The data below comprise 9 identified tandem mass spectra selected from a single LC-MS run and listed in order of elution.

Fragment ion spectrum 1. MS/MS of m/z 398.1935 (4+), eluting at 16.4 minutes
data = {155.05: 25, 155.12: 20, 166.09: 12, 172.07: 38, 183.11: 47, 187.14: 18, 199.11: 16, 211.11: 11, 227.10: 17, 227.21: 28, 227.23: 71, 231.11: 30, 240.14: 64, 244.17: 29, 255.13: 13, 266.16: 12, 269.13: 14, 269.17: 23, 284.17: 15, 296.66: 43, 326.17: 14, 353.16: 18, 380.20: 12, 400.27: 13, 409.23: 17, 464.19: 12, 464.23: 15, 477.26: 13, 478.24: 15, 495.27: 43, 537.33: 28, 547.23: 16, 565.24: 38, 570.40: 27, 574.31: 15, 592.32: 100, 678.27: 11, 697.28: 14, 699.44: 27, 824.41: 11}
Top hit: GNIETNHTMPPNHK [90%]
Modified residues: none
Calculated mass: 1588.7416 Da
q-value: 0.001
Protein match: Isocitrate dehydrogenase [NAD] subunit, mitochondrial (idh3g, F1QZA4)
Neutral mass: 1588.745 Da
Residues whose order the peaks leave open: G1-N2, I3-H7, T8-M9, P11-N12, H13-K14
Assignments: 155.05 (b2-NH3), 172.07 (b2), 266.16 (y2-H2O), 284.17 (y2), 296.66 (y5 2+), 353.16 (int TNH), 380.20 (y3-H2O), 477.26 (y4-H2O), 478.24 (y4-NH3), 495.27 (y4), 592.32 (y5), 824.41 (y7)

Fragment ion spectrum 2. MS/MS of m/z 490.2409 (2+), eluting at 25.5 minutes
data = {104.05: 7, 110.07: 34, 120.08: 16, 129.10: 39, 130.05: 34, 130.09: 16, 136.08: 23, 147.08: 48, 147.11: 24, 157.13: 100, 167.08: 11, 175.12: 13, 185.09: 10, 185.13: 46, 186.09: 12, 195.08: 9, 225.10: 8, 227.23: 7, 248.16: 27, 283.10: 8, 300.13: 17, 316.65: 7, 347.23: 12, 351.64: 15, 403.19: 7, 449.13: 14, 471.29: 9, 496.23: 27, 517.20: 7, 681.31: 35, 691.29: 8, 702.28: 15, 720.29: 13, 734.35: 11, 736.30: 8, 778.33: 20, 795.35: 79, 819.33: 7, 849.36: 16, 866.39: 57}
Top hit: LANGQC[+45.9877]VTK [90%]
Neutral mass: 978.467 Da
Assignments: 129.10 (y1-H2O), 130.09 (y1-NH3), 147.11 (y1), 157.13 (a2), 185.13 (b2), 186.09 (int AN), 248.16 (y2), 300.13 (int NGQ), 347.23 (y3), 449.13 (int NGQC[+45.9877]), 496.23 (y4), 681.31 (y6), 778.33 (y7-NH3), 795.35 (y7), 849.36 (y8-NH3), 866.39 (y8)

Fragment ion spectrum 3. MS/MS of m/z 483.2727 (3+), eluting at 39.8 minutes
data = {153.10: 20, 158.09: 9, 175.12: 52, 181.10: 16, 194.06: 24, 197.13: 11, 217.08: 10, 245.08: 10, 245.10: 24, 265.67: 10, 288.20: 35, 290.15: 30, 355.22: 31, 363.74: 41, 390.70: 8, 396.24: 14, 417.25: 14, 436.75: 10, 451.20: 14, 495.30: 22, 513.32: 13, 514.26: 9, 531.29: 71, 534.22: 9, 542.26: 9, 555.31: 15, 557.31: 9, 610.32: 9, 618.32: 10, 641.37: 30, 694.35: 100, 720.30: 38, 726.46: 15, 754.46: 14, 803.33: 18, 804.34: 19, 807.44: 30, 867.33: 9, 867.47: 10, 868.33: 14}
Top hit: RKVEQLYNELR [99%]
Modified residues: none
Calculated mass: 1446.7943 Da
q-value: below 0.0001
Protein match: PAT1 homolog 2 (patl2, E7FAC4)
Neutral mass: 1446.796 Da
Residues whose order the peaks leave open: R1-E4
Assignments: 158.09 (y1-NH3), 175.12 (y1), 288.20 (y2), 417.25 (y3), 495.30 (b4-H2O), 513.32 (b4), 514.26 (y4-NH3), 531.29 (y4), 641.37 (b5), 694.35 (y5), 726.46 (a6), 754.46 (b6), 807.44 (y6)

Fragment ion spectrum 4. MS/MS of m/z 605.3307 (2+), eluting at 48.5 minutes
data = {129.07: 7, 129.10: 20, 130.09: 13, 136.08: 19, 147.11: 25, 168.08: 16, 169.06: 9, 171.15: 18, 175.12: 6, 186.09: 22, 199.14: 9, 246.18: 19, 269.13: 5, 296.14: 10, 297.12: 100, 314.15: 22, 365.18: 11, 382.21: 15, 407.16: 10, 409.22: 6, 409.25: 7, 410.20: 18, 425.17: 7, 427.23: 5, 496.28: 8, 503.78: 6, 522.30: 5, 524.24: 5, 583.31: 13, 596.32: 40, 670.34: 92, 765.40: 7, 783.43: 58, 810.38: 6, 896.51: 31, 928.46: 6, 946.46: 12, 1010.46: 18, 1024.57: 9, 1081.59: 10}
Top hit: QGQLISSSYVK [99%]
Modified residues: none
Calculated mass: 1208.6401 Da
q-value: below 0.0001
Protein match: ATP-dependent 6-phosphofructokinase (pfklb, A0A0R4ID68)
Neutral mass: 1208.647 Da
Residues whose order the peaks leave open: none
Assignments: 129.10 (y1-H2O), 130.09 (y1-NH3), 136.08 (imm(Y)), 147.11 (y1), 168.08 (b2-H2O), 169.06 (b2-NH3), 186.09 (b2), 246.18 (y2), 296.14 (b3-H2O), 297.12 (b3-NH3), 314.15 (b3), 409.22 (b4-H2O), 409.25 (y3), 410.20 (b4-NH3), 425.17 (int SSSY), 427.23 (b4), 496.28 (y4), 503.78 (y9-H2O 2+), 522.30 (b5-H2O), 583.31 (y5), 596.32 (parent-H2O 2+), 670.34 (y6), 783.43 (y7), 896.51 (y8), 946.46 (b9-H2O), 1024.57 (y9), 1081.59 (y10)

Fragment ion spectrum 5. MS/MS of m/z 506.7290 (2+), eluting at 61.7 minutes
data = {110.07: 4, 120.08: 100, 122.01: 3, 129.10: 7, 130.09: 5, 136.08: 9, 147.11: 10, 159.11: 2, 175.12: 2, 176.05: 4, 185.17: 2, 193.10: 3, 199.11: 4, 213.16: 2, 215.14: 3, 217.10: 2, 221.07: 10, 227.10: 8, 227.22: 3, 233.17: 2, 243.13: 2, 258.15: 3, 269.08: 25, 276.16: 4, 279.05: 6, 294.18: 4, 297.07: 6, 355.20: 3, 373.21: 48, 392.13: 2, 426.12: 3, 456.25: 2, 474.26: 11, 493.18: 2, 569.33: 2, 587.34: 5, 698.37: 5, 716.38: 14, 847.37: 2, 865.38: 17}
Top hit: FC[+45.9877]ELTPEK [90%]
Protein match: T-complex protein 1 subunit epsilon (cct5, Q6NVI6)
Neutral mass: 1011.443 Da
Assignments: 120.08 (imm(F)), 129.10 (y1-H2O), 130.09 (y1-NH3), 147.11 (y1), 199.11 (int TP), 215.14 (int LT), 227.10 (int PE), 243.13 (int EL), 258.15 (y2-H2O), 269.08 (a2), 276.16 (y2), 279.05 (int C[+45.9877]E), 297.07 (b2), 355.20 (y3-H2O), 373.21 (y3), 392.13 (int C[+45.9877]EL), 426.12 (b3), 456.25 (y4-H2O), 474.26 (y4), 493.18 (int C[+45.9877]ELT), 569.33 (y5-H2O), 587.34 (y5), 698.37 (y6-H2O), 716.38 (y6), 847.37 (y7-H2O), 865.38 (y7)

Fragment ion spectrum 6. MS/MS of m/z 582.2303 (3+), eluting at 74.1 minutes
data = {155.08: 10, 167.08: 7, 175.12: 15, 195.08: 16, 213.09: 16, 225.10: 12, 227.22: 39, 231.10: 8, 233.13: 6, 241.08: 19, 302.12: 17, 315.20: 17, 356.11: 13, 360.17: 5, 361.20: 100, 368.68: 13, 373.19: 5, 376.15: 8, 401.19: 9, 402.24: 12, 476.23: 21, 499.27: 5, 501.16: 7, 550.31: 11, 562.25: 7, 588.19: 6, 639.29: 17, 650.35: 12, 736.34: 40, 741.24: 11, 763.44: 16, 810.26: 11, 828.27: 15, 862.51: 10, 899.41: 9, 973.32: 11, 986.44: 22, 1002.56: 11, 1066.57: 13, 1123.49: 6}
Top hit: EEDC[+45.9877]VHSYPYDWR [90%]
Protein match: isoleucine--tRNA ligase (iars2, F1QUQ0)
Neutral mass: 1743.669 Da
Assignments: 175.12 (y1), 225.10 (int HS), 231.10 (a2), 241.08 (b2-H2O), 356.11 (b3-H2O), 361.20 (y2), 368.68 (y5 2+), 376.15 (int PYD), 476.23 (y3), 501.16 (int DC[+45.9877]VH), 562.25 (y8 2+), 639.29 (y4), 736.34 (y5), 741.24 (b6-H2O), 828.27 (b7-H2O), 899.41 (y6), 986.44 (y7), 1123.49 (y8)

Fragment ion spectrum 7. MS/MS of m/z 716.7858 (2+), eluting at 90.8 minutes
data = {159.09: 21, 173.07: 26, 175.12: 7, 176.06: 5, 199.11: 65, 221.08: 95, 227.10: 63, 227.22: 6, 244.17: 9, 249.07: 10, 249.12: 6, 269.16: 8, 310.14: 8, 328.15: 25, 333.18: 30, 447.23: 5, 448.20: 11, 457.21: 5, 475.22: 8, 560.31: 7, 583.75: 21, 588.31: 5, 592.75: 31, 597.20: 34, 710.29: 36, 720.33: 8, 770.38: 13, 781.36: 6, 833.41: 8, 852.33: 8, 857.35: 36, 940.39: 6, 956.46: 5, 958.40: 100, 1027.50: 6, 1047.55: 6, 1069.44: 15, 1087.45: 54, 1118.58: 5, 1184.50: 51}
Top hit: C[+45.9877]VPETFLC[+45.9877]DGEK [90%]
Protein match: Uncharacterized protein si:dkey-88l16.3 isoform X1 (si:dkey-88l16.3, A0AC58GLH5)
Neutral mass: 1431.557 Da
Assignments: 199.11 (int PE-CO), 221.08 (a2), 227.10 (int PE), 249.07 (b2), 249.12 (int TF), 310.14 (int PET-H2O), 328.15 (int PET), 333.18 (y3), 448.20 (y4), 475.22 (int PETF), 583.75 (y10-H2O 2+), 588.31 (int PETFL), 592.75 (y10 2+), 597.20 (y5), 710.29 (y6), 857.35 (y7), 940.39 (y8-H2O), 958.40 (y8), 1069.44 (y9-H2O), 1087.45 (y9), 1184.50 (y10)

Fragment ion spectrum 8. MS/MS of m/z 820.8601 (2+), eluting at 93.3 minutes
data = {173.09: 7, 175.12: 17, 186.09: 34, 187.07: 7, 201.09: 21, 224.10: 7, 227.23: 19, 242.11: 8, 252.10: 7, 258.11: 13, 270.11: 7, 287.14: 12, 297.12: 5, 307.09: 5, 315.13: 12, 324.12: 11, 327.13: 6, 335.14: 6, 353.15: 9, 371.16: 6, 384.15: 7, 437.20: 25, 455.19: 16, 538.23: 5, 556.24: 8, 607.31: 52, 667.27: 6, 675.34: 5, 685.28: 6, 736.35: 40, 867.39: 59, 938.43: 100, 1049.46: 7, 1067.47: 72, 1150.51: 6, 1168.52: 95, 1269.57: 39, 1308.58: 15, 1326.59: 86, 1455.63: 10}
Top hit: GGAEGTTEAMEGILC[+45.9877]R [90%]
Protein match: Spectrin beta chain (sptbn2, A0AB32TRJ9)
Neutral mass: 1639.706 Da
Assignments: 173.09 (int AE-CO), 175.12 (y1), 186.09 (b3), 187.07 (int EG), 201.09 (int AE), 258.11 (int GAE), 287.14 (a4), 297.12 (b4-H2O), 307.09 (y2-NH3), 315.13 (b4), 324.12 (y2), 437.20 (y3), 455.19 (b6-H2O), 556.24 (b7-H2O), 607.31 (y5), 685.28 (b8-H2O), 736.35 (y6), 867.39 (y7), 938.43 (y8), 1049.46 (y9-H2O), 1067.47 (y9), 1150.51 (y10-H2O), 1168.52 (y10), 1269.57 (y11), 1308.58 (y12-H2O), 1326.59 (y12), 1455.63 (y13)

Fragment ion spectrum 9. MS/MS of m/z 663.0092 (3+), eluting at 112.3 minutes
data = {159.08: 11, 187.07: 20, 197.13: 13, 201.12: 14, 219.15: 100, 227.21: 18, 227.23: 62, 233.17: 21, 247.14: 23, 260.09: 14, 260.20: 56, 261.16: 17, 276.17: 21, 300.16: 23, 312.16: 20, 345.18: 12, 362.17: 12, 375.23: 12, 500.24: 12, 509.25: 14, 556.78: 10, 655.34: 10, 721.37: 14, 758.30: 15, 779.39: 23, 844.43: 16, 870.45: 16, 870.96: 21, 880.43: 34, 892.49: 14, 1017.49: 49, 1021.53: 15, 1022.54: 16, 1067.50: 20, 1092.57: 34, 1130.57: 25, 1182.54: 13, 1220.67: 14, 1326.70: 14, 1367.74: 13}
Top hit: ADIFVDPVLHTAC[+45.9877]ALDIK [90%]
Protein match: Golgi apparatus protein 1 (glg1a, A0A8M1PU45)
Neutral mass: 1986.006 Da
Assignments: 159.08 (a2), 187.07 (b2), 260.20 (y2), 300.16 (b3), 312.16 (int VDP), 362.17 (int FVD), 375.23 (y3), 500.24 (y9-H2O 2+), 509.25 (y9 2+), 556.78 (y10-H2O 2+), 655.34 (y12-NH3 2+), 721.37 (y13 2+), 844.43 (y15 2+), 880.43 (y8), 1017.49 (y9), 1130.57 (y10), 1326.70 (y12)
Another precursor seems to contribute: FVSDGIFKAELNEFLTR (3+, m/z 662.68): 247.14 (b2), 892.49 (y7), 1021.53 (y8), 1092.57 (y9), 1220.67 (y10), 1367.74 (y11)

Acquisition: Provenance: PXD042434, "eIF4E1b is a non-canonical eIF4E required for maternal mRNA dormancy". The sample analysed here came from Danio rerio. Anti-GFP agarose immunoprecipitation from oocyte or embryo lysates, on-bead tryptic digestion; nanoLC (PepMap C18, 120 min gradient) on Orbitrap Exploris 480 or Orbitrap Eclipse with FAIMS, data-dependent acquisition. Protease: trypsin. Dissociation method: HCD.